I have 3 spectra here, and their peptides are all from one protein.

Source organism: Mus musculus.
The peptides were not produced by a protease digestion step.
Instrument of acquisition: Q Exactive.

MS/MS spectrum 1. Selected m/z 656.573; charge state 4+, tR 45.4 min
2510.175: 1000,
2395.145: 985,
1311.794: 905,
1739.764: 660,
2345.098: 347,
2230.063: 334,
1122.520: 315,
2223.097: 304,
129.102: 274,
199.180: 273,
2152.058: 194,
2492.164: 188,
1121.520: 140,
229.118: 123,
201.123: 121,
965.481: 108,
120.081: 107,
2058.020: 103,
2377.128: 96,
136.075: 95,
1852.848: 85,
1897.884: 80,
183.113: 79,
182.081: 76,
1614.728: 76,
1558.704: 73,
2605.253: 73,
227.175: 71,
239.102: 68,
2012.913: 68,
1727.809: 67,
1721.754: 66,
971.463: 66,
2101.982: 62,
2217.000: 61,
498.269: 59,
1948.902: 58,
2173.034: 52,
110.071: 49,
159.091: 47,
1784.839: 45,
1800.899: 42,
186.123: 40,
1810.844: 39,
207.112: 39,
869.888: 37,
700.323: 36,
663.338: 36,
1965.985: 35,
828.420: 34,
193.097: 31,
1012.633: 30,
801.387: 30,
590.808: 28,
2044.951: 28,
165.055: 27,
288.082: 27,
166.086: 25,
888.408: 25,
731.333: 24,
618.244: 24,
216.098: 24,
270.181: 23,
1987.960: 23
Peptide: LDGDAWTNRWVESKHKSDFGKF
How sure: 0.99
Fragment matches: 166.086 (y1), 498.269 (y4), 700.323 (y6), 828.420 (y7), 965.481 (y8), 590.808 (y10++), 1965.985 (y16), 2152.058 (y17), 2223.097 (y18), 2395.145 (y20), 2510.175 (y21), 229.118 (b2), 2377.128 (y20-H2O), 2492.164 (y21-H2O), 201.123 (a2), 186.123 (internal GK), 216.098 (internal TN), 288.082 (internal DGD), 110.071 (Imm-H), 120.081 (Imm-F), 159.091 (Imm-W)

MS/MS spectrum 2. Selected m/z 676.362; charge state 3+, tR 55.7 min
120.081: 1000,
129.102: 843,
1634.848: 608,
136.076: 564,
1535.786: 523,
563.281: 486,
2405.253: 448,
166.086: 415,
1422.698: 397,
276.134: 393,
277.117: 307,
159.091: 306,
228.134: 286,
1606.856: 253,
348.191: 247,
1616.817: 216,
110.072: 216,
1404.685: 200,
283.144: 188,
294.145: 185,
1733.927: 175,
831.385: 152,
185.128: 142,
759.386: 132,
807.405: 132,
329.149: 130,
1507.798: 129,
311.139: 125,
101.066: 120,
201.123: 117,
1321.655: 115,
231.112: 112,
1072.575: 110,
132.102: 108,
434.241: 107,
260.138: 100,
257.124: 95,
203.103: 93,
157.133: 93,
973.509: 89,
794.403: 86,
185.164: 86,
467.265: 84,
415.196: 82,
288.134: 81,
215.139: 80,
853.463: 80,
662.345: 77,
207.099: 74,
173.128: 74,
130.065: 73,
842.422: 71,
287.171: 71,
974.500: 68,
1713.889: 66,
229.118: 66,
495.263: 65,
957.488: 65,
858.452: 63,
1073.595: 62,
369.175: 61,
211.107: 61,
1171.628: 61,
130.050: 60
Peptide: SAKFEPFSNKGQTLVVQF
How sure: 0.90
Fragment matches: 166.086 (y1), 294.145 (y2), 287.171 (b3), 434.241 (b4), 563.281 (b5), 807.405 (b7), 1321.655 (b12), 1422.698 (b13), 1535.786 (b14), 1634.848 (b15), 1733.927 (b16), 276.134 (y2-H2O), 277.117 (y2-NH3), 1404.685 (b13-H2O), 759.386 (b14-H2O++), 858.452 (b16-H2O++), 1507.798 (a14), 1606.856 (a15), 215.139 (internal TL), 228.134 (internal VQ), 120.081 (Imm-F)

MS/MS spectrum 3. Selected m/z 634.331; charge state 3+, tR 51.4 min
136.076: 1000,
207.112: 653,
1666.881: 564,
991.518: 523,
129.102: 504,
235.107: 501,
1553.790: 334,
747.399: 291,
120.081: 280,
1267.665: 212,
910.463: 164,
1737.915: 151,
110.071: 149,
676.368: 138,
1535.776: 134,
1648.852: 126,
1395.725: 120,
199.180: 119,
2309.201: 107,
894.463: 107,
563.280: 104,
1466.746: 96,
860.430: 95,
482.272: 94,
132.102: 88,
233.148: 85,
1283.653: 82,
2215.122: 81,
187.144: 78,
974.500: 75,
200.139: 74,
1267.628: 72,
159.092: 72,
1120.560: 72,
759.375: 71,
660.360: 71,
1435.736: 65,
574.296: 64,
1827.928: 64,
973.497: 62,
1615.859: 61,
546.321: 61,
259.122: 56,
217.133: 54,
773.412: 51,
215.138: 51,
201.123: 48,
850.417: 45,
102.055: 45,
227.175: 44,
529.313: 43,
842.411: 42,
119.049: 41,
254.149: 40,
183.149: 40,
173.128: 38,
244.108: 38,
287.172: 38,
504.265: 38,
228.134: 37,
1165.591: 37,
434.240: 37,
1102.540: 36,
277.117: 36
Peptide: YALSAKFEPFSNKGQTL
How sure: 0.99
Fragment matches: 132.102 (y1), 233.148 (y2), 546.321 (y5), 660.360 (y6), 747.399 (y7), 894.463 (y8), 991.518 (y9), 1120.560 (y10), 1267.628 (y11), 1395.725 (y12), 1466.746 (y13), 1553.790 (y14), 1666.881 (y15), 1737.915 (y16), 235.107 (b2), 910.463 (b8), 504.265 (b9++), 215.138 (y2-H2O), 973.497 (y9-H2O), 974.500 (y9-NH3), 1102.540 (y10-H2O), 1535.776 (y14-H2O), 1648.852 (y15-H2O), 207.112 (a2), 173.128 (internal LS-CO), 200.139 (internal AK), 201.123 (internal LS), 277.117 (internal FE), 287.172 (internal SAK), 434.240 (internal SAKF), 574.296 (internal PFSNK), 102.055 (Imm-E), 120.081 (Imm-F), 136.076 (Imm-Y)

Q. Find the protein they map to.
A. Calreticulin (Calr, P14211).

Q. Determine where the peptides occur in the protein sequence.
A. LDGDAWTNRWVESKHKSDFGKF (28-49), YALSAKFEPFSNKGQTL (75-91), SAKFEPFSNKGQTLVVQF (78-95).

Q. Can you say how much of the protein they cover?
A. Sequence coverage: 43/416 residues, 10%.